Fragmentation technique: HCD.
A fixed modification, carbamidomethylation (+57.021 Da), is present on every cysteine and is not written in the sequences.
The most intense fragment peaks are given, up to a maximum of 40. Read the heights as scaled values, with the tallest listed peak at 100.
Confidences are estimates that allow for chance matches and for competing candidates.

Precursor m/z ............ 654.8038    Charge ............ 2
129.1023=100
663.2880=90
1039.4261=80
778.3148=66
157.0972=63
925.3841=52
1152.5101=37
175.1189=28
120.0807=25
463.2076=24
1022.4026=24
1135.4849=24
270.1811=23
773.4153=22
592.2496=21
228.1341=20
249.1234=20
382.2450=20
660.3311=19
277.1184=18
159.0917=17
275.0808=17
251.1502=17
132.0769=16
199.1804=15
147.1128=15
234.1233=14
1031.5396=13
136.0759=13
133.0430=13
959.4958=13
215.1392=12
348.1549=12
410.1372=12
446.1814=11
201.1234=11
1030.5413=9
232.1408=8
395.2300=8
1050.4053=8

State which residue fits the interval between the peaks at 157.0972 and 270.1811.
Difference 113.0839, in line with leucine or isoleucine (L/I) (residue mass 113.0841).

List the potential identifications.
(carb)-ILNFDAECQR
Confidence: near certain, 99%

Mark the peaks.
{"y1": 175.1189, "y3": 463.2076, "y4": 592.2496, "y5": 663.2880, "y6": 778.3148, "y7": 925.3841, "y8": 1039.4261, "y9": 1152.5101, "b1": 157.0972, "b2": 270.1811, "y3-NH3": 446.1814, "y8-NH3": 1022.4026, "y9-NH3": 1135.4849, "a1": 129.1023, "internal-LN": 228.1341, "Imm-F": 120.0807, "Imm-C(cam)": 133.0430}

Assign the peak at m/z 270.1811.
Ion: b2. m/z: 270.1811. Corresponds to the first 2 residues (IL), charge 1+.

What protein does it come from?
WD repeat-containing protein 91 (WDR91, A4D1P6), residues 175 to 184.